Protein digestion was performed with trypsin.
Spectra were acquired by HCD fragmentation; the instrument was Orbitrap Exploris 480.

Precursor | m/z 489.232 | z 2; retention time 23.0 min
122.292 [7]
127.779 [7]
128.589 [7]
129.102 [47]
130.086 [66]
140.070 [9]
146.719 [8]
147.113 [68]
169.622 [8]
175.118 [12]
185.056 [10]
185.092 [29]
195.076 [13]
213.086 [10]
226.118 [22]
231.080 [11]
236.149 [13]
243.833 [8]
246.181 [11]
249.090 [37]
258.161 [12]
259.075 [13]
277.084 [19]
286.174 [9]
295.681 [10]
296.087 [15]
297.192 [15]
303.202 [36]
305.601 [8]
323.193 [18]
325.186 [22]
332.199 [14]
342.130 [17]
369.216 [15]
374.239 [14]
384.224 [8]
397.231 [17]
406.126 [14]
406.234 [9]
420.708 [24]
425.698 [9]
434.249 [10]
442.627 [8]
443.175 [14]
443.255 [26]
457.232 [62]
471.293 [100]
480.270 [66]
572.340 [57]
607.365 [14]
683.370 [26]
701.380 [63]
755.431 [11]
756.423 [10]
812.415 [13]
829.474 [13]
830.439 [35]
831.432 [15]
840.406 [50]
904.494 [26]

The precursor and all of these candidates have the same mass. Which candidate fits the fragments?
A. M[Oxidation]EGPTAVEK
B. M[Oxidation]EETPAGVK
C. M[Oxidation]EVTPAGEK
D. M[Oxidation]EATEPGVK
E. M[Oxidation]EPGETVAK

B fits best. The number of matched b and y ions is 4 for A, 10 for B, 4 for C, 6 for D and 4 for E.

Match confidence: firm
Annotated peaks: 471.293 is y5, 147.113 is y1, 130.086 is y1-17, 701.380 is y7, 457.232 is precursor-64^2+, 572.340 is y6, 129.102 is y1-18, 249.090 is a2, 303.202 is y3, 683.370 is y7-18, 226.118 is int. PAG, 325.186 is int. PAGV, 277.084 is b2, 342.130 is b3-64, 443.175 is b4-64, 374.239 is y4, 406.126 is b3, 259.075 is b2-18, 812.415 is y8-18, 236.149 is y5^2+, 246.181 is y2, 213.086 is b2-64, 286.174 is y3-17